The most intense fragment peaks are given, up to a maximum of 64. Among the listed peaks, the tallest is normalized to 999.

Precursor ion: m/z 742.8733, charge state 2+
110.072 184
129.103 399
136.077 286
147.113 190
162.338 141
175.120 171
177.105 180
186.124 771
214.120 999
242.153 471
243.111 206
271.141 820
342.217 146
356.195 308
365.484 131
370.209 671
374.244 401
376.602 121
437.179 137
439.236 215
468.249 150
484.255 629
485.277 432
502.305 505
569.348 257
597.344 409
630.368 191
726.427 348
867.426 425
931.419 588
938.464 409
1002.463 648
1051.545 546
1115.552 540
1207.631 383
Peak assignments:
  175.120 y(1)+ +R
  437.179 y(3)+ +M[Oxidation]D
  931.419 y(8)+
  214.120 b(2)+ +NV
  271.141 b(3)+ +G
  370.209 b(4)+ +V
  1207.631 y(12)-CH4SO+
  186.124 a(2)+
  342.217 a(4)+
  242.153 int LAG
  243.111 int AGN
  356.195 int LAGN
  110.072 immonium H
Candidate: NVGVLAGNSVHM[Oxidation]DR
Confidence in the match: 90%
Other possibilities: none found
PTMs: oxidation on M12; Mass error: +8.0 ppm; Share of listed intensity explained: 44%; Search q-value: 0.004; Protein match: Oligoribonuclease, mitochondrial (REX2, P54964); Residues: 155-168; Organism: Saccharomyces cerevisiae

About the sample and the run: Sample from Saccharomyces cerevisiae. Recorded for this sample: material: mitochondria; genotype: fmp40 deletion; method: Orbitrap Exploris 480, DDA positive mode. Digested with trypsin. Tandem mass spectra were obtained by HCD.